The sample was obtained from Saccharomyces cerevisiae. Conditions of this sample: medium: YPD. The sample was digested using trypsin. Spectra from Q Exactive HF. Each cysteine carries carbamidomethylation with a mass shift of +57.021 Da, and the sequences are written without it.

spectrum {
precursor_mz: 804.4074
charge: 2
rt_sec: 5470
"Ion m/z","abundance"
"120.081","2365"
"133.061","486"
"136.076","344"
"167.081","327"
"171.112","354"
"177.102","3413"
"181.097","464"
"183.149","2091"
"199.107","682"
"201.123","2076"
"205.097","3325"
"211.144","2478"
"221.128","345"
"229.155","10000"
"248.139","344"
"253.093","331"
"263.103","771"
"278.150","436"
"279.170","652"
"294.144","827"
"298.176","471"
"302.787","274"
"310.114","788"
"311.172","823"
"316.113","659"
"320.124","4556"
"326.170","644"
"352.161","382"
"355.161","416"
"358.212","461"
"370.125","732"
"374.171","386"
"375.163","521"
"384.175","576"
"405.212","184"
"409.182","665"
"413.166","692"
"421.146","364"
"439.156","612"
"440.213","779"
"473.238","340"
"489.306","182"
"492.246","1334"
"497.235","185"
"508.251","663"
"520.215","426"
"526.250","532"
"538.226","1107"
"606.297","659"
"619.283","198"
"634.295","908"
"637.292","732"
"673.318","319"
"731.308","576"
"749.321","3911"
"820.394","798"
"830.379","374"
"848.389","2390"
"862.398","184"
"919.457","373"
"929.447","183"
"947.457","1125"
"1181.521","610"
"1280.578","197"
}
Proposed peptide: GFDIPNVEGHDVVPL
Match confidence: low, 55%
Measured neutral mass: 1606.800 Da
Fragment matches: y2 229.16, b2 205.10, b3 320.12, b11 1181.52, b12 1280.58, y2-H2O 211.14, a2 177.10, int. GHD 310.11, int. PNV 311.17, int. DIP 326.17, int. HDV 352.16, int. GHDV 409.18, int. EGHD 439.16, int. DIPN 440.21, int. FDIP 473.24, int. PNVEG 497.24, int. PNVEGH 634.30, F immonium 120.08